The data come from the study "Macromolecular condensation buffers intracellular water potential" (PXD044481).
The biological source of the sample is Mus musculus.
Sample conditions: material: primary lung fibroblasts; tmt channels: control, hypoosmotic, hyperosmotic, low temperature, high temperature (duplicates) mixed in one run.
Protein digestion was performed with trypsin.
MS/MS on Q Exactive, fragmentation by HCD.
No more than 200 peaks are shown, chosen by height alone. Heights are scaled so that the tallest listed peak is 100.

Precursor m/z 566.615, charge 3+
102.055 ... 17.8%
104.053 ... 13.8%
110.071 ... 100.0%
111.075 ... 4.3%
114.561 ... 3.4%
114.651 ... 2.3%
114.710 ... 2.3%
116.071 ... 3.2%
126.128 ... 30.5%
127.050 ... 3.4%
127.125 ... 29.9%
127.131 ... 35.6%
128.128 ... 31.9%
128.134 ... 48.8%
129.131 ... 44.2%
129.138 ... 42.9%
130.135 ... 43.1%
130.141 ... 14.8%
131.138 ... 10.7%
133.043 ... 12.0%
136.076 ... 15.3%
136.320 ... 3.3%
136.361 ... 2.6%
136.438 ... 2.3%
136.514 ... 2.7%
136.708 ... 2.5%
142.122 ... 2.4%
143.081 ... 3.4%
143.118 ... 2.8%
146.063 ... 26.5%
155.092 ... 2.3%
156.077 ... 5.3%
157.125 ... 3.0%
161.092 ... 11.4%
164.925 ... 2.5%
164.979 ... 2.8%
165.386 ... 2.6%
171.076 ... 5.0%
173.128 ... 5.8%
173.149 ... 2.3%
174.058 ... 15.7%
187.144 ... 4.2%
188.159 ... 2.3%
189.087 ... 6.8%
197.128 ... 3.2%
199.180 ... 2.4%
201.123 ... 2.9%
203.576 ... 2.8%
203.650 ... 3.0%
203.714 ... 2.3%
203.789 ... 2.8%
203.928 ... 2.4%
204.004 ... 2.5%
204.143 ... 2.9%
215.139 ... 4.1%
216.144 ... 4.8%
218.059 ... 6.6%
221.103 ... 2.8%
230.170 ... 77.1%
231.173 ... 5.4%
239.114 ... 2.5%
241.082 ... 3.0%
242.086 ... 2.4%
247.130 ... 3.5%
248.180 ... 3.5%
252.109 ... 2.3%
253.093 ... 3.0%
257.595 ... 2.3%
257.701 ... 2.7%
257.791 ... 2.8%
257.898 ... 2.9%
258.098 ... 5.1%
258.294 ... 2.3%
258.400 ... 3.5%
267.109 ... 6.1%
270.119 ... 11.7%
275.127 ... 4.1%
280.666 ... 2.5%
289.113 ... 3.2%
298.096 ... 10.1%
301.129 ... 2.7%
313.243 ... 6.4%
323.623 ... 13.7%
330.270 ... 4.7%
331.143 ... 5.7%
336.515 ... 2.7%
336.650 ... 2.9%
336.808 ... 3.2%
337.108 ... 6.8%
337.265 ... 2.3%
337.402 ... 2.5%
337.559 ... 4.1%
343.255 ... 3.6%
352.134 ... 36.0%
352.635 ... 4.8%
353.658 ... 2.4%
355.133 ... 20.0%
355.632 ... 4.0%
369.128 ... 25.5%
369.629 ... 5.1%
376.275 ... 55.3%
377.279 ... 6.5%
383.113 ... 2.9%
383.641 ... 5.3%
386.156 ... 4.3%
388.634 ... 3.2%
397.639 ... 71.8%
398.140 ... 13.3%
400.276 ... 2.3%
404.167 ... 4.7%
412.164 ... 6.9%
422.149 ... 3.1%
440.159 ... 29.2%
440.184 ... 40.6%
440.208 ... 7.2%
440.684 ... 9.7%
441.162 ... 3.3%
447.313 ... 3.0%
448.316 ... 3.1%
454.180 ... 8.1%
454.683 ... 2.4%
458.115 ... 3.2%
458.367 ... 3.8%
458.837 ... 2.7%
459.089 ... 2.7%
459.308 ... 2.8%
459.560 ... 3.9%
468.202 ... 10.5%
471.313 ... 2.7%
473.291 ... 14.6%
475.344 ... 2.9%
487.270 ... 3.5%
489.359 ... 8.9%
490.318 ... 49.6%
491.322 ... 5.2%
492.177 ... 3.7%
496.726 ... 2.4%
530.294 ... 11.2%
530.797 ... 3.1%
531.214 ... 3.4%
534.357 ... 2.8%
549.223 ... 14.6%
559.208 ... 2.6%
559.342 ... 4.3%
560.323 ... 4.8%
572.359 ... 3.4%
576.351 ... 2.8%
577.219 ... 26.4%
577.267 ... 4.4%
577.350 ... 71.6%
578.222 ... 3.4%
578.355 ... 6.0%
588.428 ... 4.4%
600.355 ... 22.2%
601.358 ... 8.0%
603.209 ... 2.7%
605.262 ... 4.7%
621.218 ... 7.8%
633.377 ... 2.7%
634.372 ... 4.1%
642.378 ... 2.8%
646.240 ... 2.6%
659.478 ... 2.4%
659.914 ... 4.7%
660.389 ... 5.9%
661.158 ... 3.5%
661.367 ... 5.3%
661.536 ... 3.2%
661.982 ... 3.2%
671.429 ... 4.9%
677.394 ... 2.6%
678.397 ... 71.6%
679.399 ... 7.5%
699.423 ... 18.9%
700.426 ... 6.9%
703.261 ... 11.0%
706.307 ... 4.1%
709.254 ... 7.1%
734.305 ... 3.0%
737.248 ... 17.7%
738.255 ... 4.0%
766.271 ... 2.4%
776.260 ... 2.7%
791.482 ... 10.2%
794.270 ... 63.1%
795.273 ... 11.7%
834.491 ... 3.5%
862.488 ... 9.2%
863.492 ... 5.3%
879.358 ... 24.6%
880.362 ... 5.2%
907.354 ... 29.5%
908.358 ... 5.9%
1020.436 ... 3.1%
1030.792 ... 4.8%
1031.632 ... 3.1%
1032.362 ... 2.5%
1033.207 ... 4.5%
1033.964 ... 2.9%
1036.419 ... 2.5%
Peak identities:
376.28	y1 +K(+229.16)
490.32	y2 +N
577.35	y3 +S
678.40	y4 +T
791.48	y5 +I
174.06	b1 +(+42.01)-M
440.16	b3 +EH
577.22	b4 +H
289.11	b4 2+
737.25	b5 +C(+57.02)
369.13	b5 2+
794.27	b6 +G
397.64	b6 2+
907.35	b7 +L
454.18	b7 2+
1020.44	b8 +I
473.29	y2-NH3
559.34	y3-H2O
560.32	y3-NH3
280.67	y3-NH3 2+
660.39	y4-H2O
661.37	y4-NH3
422.15	b3-H2O
559.21	b4-H2O
776.26	b6-H2O
388.63	b6-H2O 2+
146.06	a1
412.16	a3
549.22	a4
709.25	a5
766.27	a6
879.36	a7
161.09	int. TS-CO
171.08	int. TS-H2O
187.14	int. IT-CO
189.09	int. TS
197.13	int. IT-H2O
215.14	int. IT
218.06	int. C(+57.02)G
239.11	int. EH-CO
247.13	int. HH-CO
267.11	int. EH
275.13	int. HH
298.10	int. HC(+57.02)
331.14	int. C(+57.02)GL
386.16	int. EHH-H2O
404.17	int. EHH
468.20	int. HC(+57.02)GL
492.18	int. HHC(+57.02)G
102.06	Imm-E
104.05	Imm-M
110.07	Imm-H
133.04	Imm-C(cam)
230.17	cleaved tag
126.13	reporter ion
127.13	reporter ion
127.13	reporter ion
128.13	reporter ion
128.13	reporter ion
129.13	reporter ion
129.14	reporter ion
130.14	reporter ion
130.14	reporter ion
131.14	reporter ion
111.08	Imm-H isotope
231.17	cleaved tag isotope
369.63	b5 2+ isotope
377.28	y1 isotope
398.14	b6 2+ isotope
454.68	b7 2+ isotope
491.32	y2 isotope
578.22	b4 isotope
578.36	y3 isotope
679.40	y4 isotope
738.26	b5 isotope
795.27	b6 isotope
880.36	a7 isotope
908.36	b7 isotope
Best hit: (+42.01)-MEHHC(+57.02)GLITSNK(+229.16)
How sure: 99%
Modified residues: acetylation on the N-terminus, carbamidomethylation on C5 and a TMT 6/10/11-plex tag on K12
Backbone bonds with an ion: 10 of 11
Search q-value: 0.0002
Species: Mus musculus
Precursor neutral mass: 1696.823 Da
Residues the ladder does not order: E2-H3